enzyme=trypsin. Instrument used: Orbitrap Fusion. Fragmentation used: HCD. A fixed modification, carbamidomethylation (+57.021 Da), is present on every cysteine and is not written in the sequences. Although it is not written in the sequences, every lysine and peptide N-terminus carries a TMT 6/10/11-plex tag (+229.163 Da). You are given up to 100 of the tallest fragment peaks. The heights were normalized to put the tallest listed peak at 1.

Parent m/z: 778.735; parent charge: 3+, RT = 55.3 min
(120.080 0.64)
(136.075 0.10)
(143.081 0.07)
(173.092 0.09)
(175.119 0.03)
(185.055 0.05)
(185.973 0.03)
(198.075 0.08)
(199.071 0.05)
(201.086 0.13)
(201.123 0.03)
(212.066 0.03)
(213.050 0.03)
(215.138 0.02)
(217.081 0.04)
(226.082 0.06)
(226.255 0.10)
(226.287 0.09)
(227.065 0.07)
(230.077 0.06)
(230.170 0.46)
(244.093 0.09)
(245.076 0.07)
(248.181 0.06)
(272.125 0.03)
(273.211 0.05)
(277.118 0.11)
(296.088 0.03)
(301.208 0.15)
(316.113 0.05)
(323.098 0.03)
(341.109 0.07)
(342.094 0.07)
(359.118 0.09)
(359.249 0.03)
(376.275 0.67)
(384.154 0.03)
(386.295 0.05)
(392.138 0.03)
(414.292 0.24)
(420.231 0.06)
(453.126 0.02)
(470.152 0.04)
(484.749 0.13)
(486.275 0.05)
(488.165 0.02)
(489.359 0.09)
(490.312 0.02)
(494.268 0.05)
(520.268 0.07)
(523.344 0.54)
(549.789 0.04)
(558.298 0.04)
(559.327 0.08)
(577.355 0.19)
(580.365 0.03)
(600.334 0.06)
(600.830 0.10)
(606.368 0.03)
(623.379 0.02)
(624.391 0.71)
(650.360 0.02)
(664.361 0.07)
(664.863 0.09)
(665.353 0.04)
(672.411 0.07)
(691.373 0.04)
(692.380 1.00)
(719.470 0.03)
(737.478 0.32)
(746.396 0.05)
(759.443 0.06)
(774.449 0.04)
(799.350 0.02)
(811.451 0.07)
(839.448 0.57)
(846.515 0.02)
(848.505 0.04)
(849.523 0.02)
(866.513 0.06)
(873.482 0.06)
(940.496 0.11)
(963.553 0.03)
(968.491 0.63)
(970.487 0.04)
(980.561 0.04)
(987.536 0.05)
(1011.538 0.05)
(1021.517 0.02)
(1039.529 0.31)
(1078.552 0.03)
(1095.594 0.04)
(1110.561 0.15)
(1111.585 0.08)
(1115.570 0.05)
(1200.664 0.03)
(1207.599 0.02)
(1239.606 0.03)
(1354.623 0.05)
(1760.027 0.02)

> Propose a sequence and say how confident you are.
AIYDFEAAEDNELTFK - 0.99

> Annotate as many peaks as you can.
692.380 (b(4)) | 624.391 (y(3)) | 376.275 (y(1)) | 120.080 (Imm-F) | 968.491 (b(6)) | 839.448 (b(5)) | 523.344 (y(2)) | 230.170 (tag ion) | 737.478 (y(4)) | 1039.529 (b(7)) | 414.292 (b(2)) | 577.355 (b(3)) | 301.208 (b(1)) | 1110.561 (b(8)) | 201.086 (EA internal) | 277.118 (FE internal) | 940.496 (a(6)) | 136.075 (Imm-Y) | 359.118 (EDN internal) | 173.092 (EA-CO internal) | 244.093 (NE internal) | 227.065 (ED-H2O internal) | 341.109 (EDN-H2O internal) | 143.081 (AA internal) | 811.451 (a(5)) | 245.076 (ED internal) | 226.082 (NE-H2O internal) | 230.077 (DN internal) | 866.513 (y(5)) | 273.211 (a(1)) | 316.113 (AED internal) | 1354.623 (b(10)) | 386.295 (a(2)) | 1011.538 (a(7)) | 1095.594 (y(7)) | 980.561 (y(6)) | 217.081 (ED-CO internal) | 848.505 (y(5)-H2O) | 272.125 (EAA internal) | 1078.552 (y(7)-NH3) | 1239.606 (b(9)) | 719.470 (y(4)-H2O) | 359.249 (y(1)-NH3) | 1207.599 (y(8)-NH3) | 1021.517 (b(7)-H2O) | 488.165 (EDNE internal) | 215.138 (LT internal)

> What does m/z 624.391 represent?
m/z: 624.391 | Ion: y(3) | Description: the last 3 residues (TFK), charge 1+